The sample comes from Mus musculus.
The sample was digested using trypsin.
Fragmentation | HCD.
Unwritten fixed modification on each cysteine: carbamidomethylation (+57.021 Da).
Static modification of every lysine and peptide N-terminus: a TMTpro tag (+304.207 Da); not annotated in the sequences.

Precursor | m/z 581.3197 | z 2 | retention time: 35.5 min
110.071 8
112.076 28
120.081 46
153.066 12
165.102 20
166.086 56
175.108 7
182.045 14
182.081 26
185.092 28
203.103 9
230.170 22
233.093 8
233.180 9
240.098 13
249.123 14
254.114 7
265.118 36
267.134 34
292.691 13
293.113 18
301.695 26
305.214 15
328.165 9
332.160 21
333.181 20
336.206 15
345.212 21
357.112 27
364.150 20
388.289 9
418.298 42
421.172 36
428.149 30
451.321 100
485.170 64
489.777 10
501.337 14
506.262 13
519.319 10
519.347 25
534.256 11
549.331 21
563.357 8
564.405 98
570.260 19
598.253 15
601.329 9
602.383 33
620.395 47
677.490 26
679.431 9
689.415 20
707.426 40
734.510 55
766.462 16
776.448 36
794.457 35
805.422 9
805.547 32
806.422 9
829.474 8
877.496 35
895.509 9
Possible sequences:
- LTTSTSTF	65%
- LTTSSTTF	35%
Annotated peaks, taking the likeliest candidate: imm. F = 120.081, y1 = 166.086, y2-H2O = 249.123, y2 = 267.134, intact tag = 305.214, b1 = 418.298, b2-H2O = 501.337, b2 = 519.347, b3-H2O = 602.383, b3 = 620.395, a4 = 679.431, b4-H2O = 689.415, b4 = 707.426, b6-H2O = 877.496, b6 = 895.509